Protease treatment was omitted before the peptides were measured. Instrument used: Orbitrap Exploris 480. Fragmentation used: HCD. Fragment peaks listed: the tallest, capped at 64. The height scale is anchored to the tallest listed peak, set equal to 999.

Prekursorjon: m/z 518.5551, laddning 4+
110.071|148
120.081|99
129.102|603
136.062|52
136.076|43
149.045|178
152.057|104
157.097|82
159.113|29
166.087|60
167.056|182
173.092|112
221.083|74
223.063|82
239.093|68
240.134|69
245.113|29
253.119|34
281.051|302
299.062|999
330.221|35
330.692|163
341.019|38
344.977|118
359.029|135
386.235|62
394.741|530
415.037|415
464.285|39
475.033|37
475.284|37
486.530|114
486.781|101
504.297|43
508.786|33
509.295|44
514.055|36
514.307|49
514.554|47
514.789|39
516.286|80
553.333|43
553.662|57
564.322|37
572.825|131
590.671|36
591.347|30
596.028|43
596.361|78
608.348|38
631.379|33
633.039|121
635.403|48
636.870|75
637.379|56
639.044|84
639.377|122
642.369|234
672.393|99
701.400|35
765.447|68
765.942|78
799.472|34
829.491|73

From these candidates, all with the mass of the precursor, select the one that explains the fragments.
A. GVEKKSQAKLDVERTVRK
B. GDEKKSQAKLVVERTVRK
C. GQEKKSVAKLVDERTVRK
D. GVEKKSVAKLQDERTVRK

D, GVEKKSVAKLQDERTVRK. Matched b and y ions: 9 for A, 3 for B, 3 for C and 15 for D.

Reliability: almost certain
Annotation: 330.22 [y5 2+], 394.74 [y6 2+], 516.29 [y8 2+], 572.83 [y9 2+], 636.87 [y10 2+], 672.39 [y11 2+], 765.45 [y13 2+], 829.49 [y14 2+], 553.33 [y14 3+], 596.03 [y15 3+], 639.04 [y16 3+], 157.10 [b2], 799.47 [b8], 464.29 [b9 2+], 642.37 [b12 2+], 386.24 [y6-NH3 2+], 564.32 [y9-NH3 2+], 129.10 [a2], 514.06 [parent-H2O 4+], 514.31 [parent-NH3 4+], 514.55 [parent-NH3 4+ 13C], 553.66 [y14 3+ 13C], 596.36 [y15 3+ 13C], 639.38 [y16 3+ 13C], 765.94 [y13 2+ 13C]